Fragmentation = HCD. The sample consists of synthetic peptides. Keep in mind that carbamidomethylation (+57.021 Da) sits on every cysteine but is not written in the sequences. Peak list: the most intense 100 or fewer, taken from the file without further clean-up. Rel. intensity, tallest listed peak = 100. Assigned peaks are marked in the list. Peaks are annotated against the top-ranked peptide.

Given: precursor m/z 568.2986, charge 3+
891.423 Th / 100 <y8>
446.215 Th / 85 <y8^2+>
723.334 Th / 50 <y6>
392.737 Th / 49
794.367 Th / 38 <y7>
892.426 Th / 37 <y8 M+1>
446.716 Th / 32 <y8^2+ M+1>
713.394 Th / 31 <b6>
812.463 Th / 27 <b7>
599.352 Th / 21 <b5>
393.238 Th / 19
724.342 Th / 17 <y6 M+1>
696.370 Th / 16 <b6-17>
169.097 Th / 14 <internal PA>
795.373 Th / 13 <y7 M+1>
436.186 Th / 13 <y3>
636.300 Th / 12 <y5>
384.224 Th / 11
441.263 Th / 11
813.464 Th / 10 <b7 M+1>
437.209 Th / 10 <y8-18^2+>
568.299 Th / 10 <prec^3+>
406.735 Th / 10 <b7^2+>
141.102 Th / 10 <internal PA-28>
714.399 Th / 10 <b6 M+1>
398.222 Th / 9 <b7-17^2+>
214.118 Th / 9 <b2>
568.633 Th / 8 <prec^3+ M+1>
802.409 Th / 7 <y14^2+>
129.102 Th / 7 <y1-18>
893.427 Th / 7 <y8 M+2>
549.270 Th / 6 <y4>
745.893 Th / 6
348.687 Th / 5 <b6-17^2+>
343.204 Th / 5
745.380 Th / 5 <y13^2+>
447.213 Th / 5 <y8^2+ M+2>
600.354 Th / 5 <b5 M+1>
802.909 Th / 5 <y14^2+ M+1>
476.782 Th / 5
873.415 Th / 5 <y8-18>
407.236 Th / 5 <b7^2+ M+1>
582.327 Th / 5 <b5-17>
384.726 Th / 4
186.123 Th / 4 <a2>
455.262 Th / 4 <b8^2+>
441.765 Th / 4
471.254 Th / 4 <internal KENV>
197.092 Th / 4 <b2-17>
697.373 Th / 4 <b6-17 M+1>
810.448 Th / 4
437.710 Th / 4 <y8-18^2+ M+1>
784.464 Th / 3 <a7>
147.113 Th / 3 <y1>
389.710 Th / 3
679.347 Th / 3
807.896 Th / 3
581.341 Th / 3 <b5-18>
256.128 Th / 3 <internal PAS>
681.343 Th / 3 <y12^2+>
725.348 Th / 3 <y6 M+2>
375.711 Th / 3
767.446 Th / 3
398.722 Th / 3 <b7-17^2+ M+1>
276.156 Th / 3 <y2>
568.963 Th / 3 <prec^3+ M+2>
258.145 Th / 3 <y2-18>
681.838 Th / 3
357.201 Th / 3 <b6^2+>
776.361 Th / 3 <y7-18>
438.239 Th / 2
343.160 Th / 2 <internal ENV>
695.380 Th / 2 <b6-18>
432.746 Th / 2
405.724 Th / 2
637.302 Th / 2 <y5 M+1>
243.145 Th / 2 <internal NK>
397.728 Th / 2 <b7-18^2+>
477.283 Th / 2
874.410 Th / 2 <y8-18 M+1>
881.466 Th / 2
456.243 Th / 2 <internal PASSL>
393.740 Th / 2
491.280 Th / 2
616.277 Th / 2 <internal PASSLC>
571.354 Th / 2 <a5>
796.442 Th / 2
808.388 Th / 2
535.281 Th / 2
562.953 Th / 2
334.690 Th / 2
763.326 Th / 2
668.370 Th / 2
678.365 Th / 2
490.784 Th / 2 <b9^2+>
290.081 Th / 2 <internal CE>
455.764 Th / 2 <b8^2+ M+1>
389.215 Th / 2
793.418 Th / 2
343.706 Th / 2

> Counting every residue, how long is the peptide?
15 residues long.

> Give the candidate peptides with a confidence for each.
VNKKENVPASSLCEK (prob. 99%)

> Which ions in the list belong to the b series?
b2, b5, b6, b7, b8 and b9.

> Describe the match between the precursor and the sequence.
The expected m/z is 568.2979, making the error +1.2 ppm.

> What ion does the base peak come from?
Identity of m/z 891.423: y8 - the last 8 residues (PASSLCEK), charge 1+.